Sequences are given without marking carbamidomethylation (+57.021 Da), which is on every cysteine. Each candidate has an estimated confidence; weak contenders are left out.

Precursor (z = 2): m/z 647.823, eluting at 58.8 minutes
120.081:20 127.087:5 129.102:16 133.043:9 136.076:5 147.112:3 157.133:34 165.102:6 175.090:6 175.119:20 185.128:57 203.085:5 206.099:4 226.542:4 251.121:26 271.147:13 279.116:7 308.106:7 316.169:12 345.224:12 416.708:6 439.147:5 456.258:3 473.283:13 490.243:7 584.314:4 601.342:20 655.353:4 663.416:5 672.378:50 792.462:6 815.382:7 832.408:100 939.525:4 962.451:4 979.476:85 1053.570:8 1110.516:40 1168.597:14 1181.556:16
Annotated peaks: 120.081 [Imm-F], 133.043 [Imm-C(cam)], 157.133 [a2], 175.090 [int AM-CO], 175.119 [y1], 185.128 [b2], 203.085 [int AM], 251.121 [int MF-CO], 279.116 [int MF], 308.106 [int FC], 316.169 [b3], 345.224 [y3], 416.708 [y7++], 439.147 [int MFC], 456.258 [y4-NH3], 473.283 [y4], 490.243 [y8++], 584.314 [y5-NH3], 601.342 [y5], 655.353 [y6-NH3], 672.378 [y6], 815.382 [y7-NH3], 832.408 [y7], 962.451 [y8-NH3], 979.476 [y8], 1110.516 [y9], 1181.556 [y10]
Plausible peptides: {"LAMFCAQQGLR": "near certain"}
Mods: only the fixed ones
Formula: C55H91N17O15S2
Calculated mass: 1293.6322 Da
Bond coverage: 9 of 10
Protein match: DNA mismatch repair protein MutL (Ferpe_1971, H9UES6)
Protein positions: 338-348
Protein's organism: Fervidobacterium pennivorans
Observed mass: 1293.631 Da
Order not fixed by the main ion series: G9-L10

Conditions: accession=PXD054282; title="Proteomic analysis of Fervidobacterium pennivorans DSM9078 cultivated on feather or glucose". Sample from Fervidobacterium pennivorans DSM 9078. The sample: strain: DSM 9078; genome: CP003260. Peptides were produced with trypsin as the protease. Data were collected on Orbitrap Exploris 480.